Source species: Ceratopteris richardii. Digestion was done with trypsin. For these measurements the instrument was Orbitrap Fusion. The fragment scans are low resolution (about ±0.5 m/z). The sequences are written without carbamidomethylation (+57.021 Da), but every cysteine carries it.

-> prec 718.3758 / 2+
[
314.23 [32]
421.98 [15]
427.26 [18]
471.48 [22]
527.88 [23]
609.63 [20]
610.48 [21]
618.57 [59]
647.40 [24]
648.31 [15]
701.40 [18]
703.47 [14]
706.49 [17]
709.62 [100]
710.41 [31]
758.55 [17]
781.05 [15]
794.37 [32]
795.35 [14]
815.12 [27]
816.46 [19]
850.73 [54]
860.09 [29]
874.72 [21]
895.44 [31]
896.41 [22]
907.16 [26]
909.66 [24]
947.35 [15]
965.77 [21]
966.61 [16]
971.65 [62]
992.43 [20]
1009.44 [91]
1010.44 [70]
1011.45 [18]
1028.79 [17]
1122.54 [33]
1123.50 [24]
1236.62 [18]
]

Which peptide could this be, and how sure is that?
SILINTFDDLER (firm)

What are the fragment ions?
314.23 (b3), 427.26 (b4), 618.57 (y10(2+)), 647.40 (y5), 709.62 (prec-H2O(2+)), 794.37 (y6), 795.35 (y6 isotope), 895.44 (y7), 896.41 (y7 isotope), 992.43 (y8-NH3), 1009.44 (y8), 1010.44 (y8 isotope), 1122.54 (y9), 1123.50 (y9 isotope)

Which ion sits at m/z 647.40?
It is y5 at m/z 647.40: the last 5 residues (DDLER), charge 1+.

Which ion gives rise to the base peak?
That peak, m/z 709.62, is prec-H2O(2+): the whole peptide after loss of water.

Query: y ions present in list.
y5, y6, y7, y8, y9 and y10.

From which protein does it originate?
Glycosyltransferase (KP509_18G022700, A0A8T2SN74), residues 224 to 235 (shared; other genes: 1).